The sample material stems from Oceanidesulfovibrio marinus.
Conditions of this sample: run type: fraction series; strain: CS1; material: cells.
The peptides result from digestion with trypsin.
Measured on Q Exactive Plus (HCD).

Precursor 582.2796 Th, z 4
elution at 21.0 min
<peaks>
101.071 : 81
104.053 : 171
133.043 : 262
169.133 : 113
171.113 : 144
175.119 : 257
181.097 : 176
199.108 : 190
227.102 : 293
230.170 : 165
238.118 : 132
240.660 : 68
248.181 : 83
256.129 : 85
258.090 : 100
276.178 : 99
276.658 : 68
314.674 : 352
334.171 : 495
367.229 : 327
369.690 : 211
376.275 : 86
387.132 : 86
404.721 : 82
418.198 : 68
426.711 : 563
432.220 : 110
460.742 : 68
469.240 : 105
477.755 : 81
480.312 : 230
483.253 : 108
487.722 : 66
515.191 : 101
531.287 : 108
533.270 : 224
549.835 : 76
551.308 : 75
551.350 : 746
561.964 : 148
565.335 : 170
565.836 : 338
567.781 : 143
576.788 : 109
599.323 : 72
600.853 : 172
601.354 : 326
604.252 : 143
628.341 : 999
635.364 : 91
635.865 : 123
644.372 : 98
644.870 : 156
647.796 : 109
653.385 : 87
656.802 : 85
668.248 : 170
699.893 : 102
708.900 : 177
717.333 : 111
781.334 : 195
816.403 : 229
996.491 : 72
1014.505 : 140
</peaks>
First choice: [+229.1629]-HIAPC[+57.0215]EQSC[+57.0215]PTGMPVQER (very strong, 99%)
Molecular formula: C93[13C]4H157N28[15N]O31S3
Precursor error: +1.1 ppm
Matched intensity: 55%
Bonds covered: 13 of 17
Order not shown by the fragments: P4-C5, P10-T11, G12-M13, Q16-E17
Peak identities: y(1) 175.119 | y(3) 432.220 | y(4) 531.287 | y(5) 628.341 | y(5)²⁺ 314.674 | y(7) 816.403 | y(9) 1014.505 | b(1) 367.229 | b(2) 480.312 | b(2)²⁺ 240.660 | b(3) 551.350 | b(3)²⁺ 276.178 | b(5)²⁺ 404.721 | b(6)²⁺ 469.240 | b(7)²⁺ 533.270 | b(8)²⁺ 576.788 | b(9)²⁺ 656.802 | y(9)-H2O 996.491 | b(8)-H2O²⁺ 567.781 | b(9)-H2O²⁺ 647.796 | internal-PT-CO 171.113 | internal-PT-H2O 181.097 | internal-PT 199.108 | internal-PTG-H2O 238.118 | internal-PTG 256.129 | internal-PC[+57.0215] 258.090 | internal-PC[+57.0215]E 387.132 | internal-PC[+57.0215]EQ 515.191 | Q immonium 101.071 | M immonium 104.053 | C(cam) immonium 133.043 | tag ion 230.170